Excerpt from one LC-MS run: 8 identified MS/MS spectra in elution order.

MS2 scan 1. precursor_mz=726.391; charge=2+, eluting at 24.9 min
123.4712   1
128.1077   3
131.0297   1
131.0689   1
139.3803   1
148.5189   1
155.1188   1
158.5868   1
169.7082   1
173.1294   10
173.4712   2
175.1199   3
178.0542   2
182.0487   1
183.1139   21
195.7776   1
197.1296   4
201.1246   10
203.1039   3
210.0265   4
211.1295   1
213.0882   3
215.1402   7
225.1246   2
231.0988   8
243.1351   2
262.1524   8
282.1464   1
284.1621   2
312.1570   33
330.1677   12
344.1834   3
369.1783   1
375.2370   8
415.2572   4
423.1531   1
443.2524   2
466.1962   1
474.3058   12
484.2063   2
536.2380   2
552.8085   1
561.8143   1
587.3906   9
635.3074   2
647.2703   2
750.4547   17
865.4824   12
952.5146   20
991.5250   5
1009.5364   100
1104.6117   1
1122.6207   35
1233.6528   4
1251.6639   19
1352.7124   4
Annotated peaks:
175.1199: y1 +R
262.1524: y2 +S
375.2370: y3 +I
474.3058: y4 +V
587.3906: y5 +I
750.4547: y6 +Y
865.4824: y7 +D
952.5146: y8 +S
1009.5364: y9 +G
1122.6207: y10 +I
561.8143: y10++
1251.6639: y11 +E
1352.7124: y12 +T
201.1246: b2 +VT
330.1677: b3 +E
443.2524: b4 +I
991.5250: y9-H2O
1104.6117: y10-H2O
552.8085: y10-H2O++
1233.6528: y11-H2O
183.1139: b2-H2O
312.1570: b3-H2O
173.1294: a2
415.2572: a4
203.1039: internal TE-CO
213.0882: internal TE-H2O
215.1402: internal EI-CO
225.1246: internal EI-H2O
231.0988: internal TE
243.1351: internal EI
344.1834: internal TEI
423.1531: internal GSDY
Possible peptides:
* VTEIGSDYIVISR | confident, 99%

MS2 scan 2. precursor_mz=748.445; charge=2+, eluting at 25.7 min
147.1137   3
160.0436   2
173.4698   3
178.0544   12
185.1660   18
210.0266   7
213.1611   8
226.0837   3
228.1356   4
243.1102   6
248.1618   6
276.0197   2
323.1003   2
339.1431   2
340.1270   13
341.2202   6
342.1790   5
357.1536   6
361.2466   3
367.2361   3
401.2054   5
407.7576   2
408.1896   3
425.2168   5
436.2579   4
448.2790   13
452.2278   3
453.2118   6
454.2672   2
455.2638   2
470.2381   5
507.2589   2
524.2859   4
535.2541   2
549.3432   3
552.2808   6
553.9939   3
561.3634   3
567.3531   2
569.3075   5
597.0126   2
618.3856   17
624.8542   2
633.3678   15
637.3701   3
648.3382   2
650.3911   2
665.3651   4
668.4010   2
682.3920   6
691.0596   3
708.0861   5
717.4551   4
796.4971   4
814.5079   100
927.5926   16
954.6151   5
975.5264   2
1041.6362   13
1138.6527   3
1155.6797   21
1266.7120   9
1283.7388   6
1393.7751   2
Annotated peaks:
147.1137: y1 +K
248.1618: y2 +T
361.2466: y3 +L
448.2790: y4 +S
561.3634: y5 +L
618.3856: y6 +G
717.4551: y7 +V
814.5079: y8 +P
407.7576: y8++
927.5926: y9 +L
1041.6362: y10 +N
1155.6797: y11 +N
1283.7388: y12 +Q
213.1611: b2 +LV
341.2202: b3 +Q
455.2638: b4 +N
569.3075: b5 +N
682.3920: b6 +L
796.4971: y8-H2O
1138.6527: y11-NH3
1266.7120: y12-NH3
633.3678: y12-H2O++
552.2808: b5-NH3
665.3651: b6-NH3
185.1660: a2
228.1356: internal VQ
243.1102: internal QN
342.1790: internal VQN
357.1536: internal QNN
367.2361: internal LPVG
454.2672: internal PVGLS
470.2381: internal QNNL
567.3531: internal PVGLSL
Possible peptides:
* LVQNNLPVGLSLTK | confident, 99%

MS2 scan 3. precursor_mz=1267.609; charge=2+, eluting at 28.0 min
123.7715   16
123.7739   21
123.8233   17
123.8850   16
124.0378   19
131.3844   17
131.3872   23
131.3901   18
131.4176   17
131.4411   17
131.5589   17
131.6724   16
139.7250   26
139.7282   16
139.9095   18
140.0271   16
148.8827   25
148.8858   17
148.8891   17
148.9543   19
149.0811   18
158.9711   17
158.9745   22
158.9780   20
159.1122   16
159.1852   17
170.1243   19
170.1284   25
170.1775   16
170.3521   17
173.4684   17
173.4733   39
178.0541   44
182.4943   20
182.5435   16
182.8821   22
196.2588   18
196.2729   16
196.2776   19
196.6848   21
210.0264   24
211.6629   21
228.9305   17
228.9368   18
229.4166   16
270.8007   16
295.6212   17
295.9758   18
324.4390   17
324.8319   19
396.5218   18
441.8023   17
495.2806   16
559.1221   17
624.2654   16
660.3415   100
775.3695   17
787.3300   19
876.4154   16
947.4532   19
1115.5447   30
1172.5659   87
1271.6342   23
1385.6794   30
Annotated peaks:
660.3415: y6
775.3695: y7 +D
876.4154: y8 +T
947.4532: y9 +A
1115.5447: y11 +PA
1172.5659: y12 +G
1271.6342: y13 +V
1385.6794: y14 +N
Possible peptides:
* QTEAGATYLDVNVGPAATDPVDAMK | fairly confident, 90%

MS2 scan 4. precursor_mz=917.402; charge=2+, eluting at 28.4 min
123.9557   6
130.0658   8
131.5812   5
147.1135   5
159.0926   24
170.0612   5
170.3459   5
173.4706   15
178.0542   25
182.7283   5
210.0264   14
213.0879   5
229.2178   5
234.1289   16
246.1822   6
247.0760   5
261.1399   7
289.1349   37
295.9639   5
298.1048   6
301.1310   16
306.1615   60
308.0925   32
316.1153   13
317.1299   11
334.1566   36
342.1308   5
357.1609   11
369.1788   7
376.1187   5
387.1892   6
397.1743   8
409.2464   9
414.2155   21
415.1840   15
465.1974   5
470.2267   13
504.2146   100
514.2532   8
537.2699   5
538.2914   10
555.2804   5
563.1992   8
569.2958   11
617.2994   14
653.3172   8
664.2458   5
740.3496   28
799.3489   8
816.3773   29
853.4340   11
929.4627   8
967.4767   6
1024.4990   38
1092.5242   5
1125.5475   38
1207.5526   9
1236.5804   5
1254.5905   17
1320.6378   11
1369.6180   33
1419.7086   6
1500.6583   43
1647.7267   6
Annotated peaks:
147.1135: y1 +K
246.1822: y2 +V
409.2464: y3 +Y
538.2914: y4 +E
653.3172: y5 +D
740.3496: y6 +S
853.4340: y7 +I
967.4767: y8 +N
1024.4990: y9 +G
1125.5475: y10 +T
1254.5905: y11 +E
1369.6180: y12 +D
1500.6583: y13 +M
1647.7267: y14 +F
334.1566: b2 +WF
465.1974: b3 +M
1236.5804: y11-H2O
306.1615: a2
247.0760: internal MD
376.1187: internal MDE
159.0926: imm(W)
Possible peptides:
* WFMDETGNISDEYVK | confident, 99%

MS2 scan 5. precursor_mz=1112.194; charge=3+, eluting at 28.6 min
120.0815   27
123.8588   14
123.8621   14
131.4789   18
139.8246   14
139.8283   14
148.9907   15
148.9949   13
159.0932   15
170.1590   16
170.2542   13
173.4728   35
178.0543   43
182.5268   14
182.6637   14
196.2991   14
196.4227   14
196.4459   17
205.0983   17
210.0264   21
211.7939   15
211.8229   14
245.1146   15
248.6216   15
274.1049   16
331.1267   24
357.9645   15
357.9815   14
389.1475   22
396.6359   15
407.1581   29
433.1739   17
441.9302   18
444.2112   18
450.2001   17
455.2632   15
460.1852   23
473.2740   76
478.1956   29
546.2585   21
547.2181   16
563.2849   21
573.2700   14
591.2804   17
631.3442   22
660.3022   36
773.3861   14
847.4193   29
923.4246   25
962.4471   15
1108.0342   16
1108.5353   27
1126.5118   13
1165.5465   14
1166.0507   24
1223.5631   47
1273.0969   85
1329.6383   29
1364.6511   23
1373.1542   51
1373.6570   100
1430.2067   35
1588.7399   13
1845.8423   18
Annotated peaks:
473.2740: y4
631.3442: y6 +GT
847.4193: y8 +SE
962.4471: y9 +D
1108.0342: y21++
1165.5465: y22++ +D
205.0983: b2 +FG
407.1581: b4 +SD
478.1956: b5 +A
591.2804: b6 +L
455.2632: y4-H2O
389.1475: b4-H2O
460.1852: b5-H2O
573.2700: b6-H2O
660.3022: b7-H2O
773.3861: b8-H2O
1373.6570: b14-H2O
450.2001: a5
563.2849: a6
274.1049: internal SDA
331.1267: internal GSDA
120.0815: imm(F)
1108.5353: y21++ iso1
1166.0507: y22++ iso1
Possible peptides:
* FGSDALSIVDDGTLVGEAGYNKYDSEGTPTQK | fairly confident, 90%

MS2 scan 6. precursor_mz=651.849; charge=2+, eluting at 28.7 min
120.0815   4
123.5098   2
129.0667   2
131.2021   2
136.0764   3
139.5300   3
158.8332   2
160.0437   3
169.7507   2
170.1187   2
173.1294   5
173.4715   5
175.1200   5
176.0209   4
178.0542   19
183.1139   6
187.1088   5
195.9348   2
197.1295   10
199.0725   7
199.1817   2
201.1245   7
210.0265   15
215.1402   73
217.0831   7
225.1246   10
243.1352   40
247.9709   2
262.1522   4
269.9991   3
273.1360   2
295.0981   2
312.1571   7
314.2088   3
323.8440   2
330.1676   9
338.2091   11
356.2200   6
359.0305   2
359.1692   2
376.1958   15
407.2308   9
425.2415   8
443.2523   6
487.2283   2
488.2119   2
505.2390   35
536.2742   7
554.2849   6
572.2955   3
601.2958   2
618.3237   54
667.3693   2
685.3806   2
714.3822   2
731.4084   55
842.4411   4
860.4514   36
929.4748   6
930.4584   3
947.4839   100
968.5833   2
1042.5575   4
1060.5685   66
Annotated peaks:
175.1200: y1 +R
262.1522: y2 +S
376.1958: y3 +N
505.2390: y4 +E
618.3237: y5 +L
731.4084: y6 +L
860.4514: y7 +E
947.4839: y8 +S
1060.5685: y9 +L
243.1352: b2 +EI
356.2200: b3 +L
443.2523: b4 +S
572.2955: b5 +E
685.3806: b6 +L
359.1692: y3-NH3
487.2283: y4-H2O
488.2119: y4-NH3
601.2958: y5-NH3
714.3822: y6-NH3
842.4411: y7-H2O
929.4748: y8-H2O
930.4584: y8-NH3
1042.5575: y9-H2O
225.1246: b2-H2O
338.2091: b3-H2O
425.2415: b4-H2O
554.2849: b5-H2O
667.3693: b6-H2O
215.1402: a2
173.1294: internal LS-CO
183.1139: internal LS-H2O
199.0725: internal SE-H2O
201.1245: internal LS
217.0831: internal SE
312.1571: internal LSE-H2O
314.2088: internal ILS
330.1676: internal LSE
Possible peptides:
* EILSELLENSR | confident, 99%

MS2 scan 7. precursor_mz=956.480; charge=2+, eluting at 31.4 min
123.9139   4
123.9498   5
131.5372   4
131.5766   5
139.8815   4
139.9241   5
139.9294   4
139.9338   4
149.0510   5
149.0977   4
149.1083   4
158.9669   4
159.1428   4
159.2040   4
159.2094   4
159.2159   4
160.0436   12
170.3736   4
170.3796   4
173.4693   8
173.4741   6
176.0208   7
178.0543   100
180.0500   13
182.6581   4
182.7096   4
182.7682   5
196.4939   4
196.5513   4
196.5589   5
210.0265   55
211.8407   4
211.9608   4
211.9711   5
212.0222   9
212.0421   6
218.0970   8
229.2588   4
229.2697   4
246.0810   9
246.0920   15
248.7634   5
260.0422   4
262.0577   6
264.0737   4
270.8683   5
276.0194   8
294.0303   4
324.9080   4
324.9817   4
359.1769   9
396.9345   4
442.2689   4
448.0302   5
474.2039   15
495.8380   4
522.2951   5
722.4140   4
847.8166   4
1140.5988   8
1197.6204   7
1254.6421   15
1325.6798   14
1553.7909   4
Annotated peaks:
522.2951: y4
722.4140: y6 +SI
1140.5988: y10
1197.6204: y11 +G
1254.6421: y12 +G
1325.6798: y13 +A
1553.7909: y15 +DI
246.0920: b2 +NM
359.1769: b3 +L
474.2039: b4 +D
218.0970: a2
Possible peptides:
* NMLDIAGGPGTYSIEFVK | confident, 99%

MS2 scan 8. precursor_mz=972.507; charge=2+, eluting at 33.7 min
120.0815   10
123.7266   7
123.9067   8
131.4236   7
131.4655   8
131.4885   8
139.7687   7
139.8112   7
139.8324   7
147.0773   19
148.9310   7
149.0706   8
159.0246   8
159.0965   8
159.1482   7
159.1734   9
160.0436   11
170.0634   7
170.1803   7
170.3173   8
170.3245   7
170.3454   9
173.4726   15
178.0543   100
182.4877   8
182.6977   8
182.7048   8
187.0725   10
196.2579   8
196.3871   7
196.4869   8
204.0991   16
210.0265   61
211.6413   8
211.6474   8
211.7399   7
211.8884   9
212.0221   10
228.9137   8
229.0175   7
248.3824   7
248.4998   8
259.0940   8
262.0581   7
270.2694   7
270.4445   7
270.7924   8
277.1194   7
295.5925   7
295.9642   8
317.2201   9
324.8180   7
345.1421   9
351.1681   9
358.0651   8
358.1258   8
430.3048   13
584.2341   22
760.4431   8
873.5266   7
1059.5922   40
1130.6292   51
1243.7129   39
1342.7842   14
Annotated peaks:
317.2201: y3 +GLK
430.3048: y4 +I
760.4431: y7 +C[Carbamidomethyl]AV
873.5266: y8 +I
1059.5922: y10 +GE
1130.6292: y11 +A
1243.7129: y12 +I
1342.7842: y13 +V
584.2341: b5-H2O
345.1421: internal TNE
Possible peptides:
* EQTNEVIAGEIC[Carbamidomethyl]AVIGLK | fairly confident, 90%

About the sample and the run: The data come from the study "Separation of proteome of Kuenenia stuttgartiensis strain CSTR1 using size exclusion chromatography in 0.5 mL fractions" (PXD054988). This sample is of Candidatus Kuenenia stuttgartensis origin. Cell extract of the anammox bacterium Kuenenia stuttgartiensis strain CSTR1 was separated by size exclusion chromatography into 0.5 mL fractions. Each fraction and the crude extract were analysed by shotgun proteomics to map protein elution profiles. Conditions of this sample: run type: fraction series; strain: CSTR1; material: cell extract; extract: size exclusion fraction F17 (0.5 mL); fraction: F17. The digest was prepared with trypsin. For these measurements the instrument was Orbitrap Fusion and fragmentation was done by HCD.